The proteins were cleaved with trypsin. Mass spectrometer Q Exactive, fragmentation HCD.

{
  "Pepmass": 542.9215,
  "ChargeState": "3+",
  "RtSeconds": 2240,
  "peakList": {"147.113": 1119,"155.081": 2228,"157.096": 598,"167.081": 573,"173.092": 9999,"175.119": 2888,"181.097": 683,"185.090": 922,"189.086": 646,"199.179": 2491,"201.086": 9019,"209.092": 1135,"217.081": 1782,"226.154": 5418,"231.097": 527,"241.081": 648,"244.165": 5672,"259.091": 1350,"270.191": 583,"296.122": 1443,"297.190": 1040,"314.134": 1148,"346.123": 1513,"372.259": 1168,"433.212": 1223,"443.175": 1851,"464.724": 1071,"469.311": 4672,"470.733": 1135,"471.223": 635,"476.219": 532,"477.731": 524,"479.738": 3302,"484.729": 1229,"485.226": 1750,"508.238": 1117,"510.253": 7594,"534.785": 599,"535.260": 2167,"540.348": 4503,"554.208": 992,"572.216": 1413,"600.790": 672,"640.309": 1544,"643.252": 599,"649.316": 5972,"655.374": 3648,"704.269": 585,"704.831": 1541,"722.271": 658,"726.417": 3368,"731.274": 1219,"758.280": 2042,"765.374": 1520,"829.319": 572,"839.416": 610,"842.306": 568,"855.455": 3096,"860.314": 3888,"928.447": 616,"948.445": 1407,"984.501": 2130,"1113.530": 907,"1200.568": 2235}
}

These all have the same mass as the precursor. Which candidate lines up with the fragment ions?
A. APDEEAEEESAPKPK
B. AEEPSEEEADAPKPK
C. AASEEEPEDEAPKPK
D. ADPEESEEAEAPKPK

Choose B, AEEPSEEEADAPKPK.

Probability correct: 0.99
Identified fragments:
  147.113 y1
  157.096 internal PS-CO
  167.081 internal PS-H2O
  173.092 a2
  185.090 internal PS
  189.086 internal SE-CO
  201.086 b2
  217.081 internal SE
  226.154 y2-H2O
  231.097 internal EE-CO
  241.081 internal EE-H2O
  244.165 y2
  259.091 internal EE
  296.122 internal EPS-H2O
  297.190 internal APK
  314.134 internal EPS
  346.123 internal SEE
  372.259 y3
  433.212 y12+++
  443.175 internal EEPS
  469.311 y4
  540.348 y5
  572.216 internal PSEEE
  600.790 y11++
  640.309 y12-H2O++
  643.252 b6
  649.316 y12++
  655.374 y6
  704.831 y13-H2O++
  726.417 y7
  855.455 y8
  984.501 y9
  1113.530 y10
  1200.568 y11